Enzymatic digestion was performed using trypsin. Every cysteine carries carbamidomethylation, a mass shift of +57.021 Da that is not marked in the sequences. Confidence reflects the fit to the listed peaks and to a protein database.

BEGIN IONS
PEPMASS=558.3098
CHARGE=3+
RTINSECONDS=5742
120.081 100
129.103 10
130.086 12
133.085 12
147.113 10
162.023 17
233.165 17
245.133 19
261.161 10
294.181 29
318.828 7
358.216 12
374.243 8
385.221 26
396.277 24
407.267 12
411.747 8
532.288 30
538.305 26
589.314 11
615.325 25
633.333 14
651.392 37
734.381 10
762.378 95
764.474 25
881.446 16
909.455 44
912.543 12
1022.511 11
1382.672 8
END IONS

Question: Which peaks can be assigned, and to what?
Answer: y(1) = 147.11, y(2) = 294.18, y(3) = 407.27, y(4) = 538.31, y(5) = 651.39, y(6) = 764.47, b(3) = 385.22, b(4) = 532.29, b(5) = 633.33, b(6) = 762.38, b(7) = 909.46, y(1)-18 = 129.10, y(1)-17 = 130.09, b(5)-18 = 615.33, a(6) = 734.38, a(7) = 881.45, int FL-28 = 233.17, int LM = 245.13, int FL = 261.16, int LLM = 358.22, int FLL = 374.24, imm. F = 120.08

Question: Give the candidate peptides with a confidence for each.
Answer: RLDFTEFLLMIFK 99%

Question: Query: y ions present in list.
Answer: y1, y2, y3, y4, y5 and y6.

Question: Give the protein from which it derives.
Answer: Filaggrin-2 (FLG2, Q5D862), residues 68 to 80.